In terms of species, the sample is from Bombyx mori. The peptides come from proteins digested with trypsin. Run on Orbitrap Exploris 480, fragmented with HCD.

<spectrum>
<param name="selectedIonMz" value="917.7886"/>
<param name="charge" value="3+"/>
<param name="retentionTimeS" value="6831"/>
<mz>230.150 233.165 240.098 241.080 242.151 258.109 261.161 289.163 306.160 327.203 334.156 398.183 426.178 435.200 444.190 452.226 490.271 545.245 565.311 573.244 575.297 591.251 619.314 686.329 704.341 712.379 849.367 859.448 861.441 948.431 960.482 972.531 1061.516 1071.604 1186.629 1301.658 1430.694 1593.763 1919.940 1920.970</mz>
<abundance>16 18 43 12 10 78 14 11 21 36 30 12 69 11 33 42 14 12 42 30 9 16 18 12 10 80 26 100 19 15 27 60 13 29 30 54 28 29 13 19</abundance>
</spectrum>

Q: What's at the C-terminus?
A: Arginine (R).

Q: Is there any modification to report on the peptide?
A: Yes. What should be reported: deamidation on N12.

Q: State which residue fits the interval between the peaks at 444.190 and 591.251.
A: Subtraction gives 147.061, which matches the residue mass of phenylalanine (F) (147.068).

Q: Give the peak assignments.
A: {"289.16": "y2+", "452.23": "y3+", "565.31": "y4+", "712.38": "y5+", "859.45": "y6+", "972.53": "y7+", "1071.60": "y8+", "1186.63": "y9+", "1301.66": "y10+", "1430.69": "y11+", "1593.76": "y12+", "960.48": "y15++", "258.11": "b2+", "444.19": "b3+", "591.25": "b4+", "704.34": "b5+", "435.20": "y3-NH3+", "240.10": "b2-H2O+", "241.08": "b2-NH3+", "426.18": "b3-H2O+", "573.24": "b4-H2O+", "686.33": "b5-H2O+", "230.15": "int(TK)", "233.17": "int(FL-CO)", "242.15": "int(LQ)", "261.16": "int(FL)", "306.16": "int(WF-CO)", "327.20": "int(PTK)", "334.16": "int(WF)", "575.30": "int(QWFL)", "619.31": "int(PTKYE)"}

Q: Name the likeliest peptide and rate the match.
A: EQWFLQPTKYEN(+0.98)DVLFFIYNR (confidence 0.99)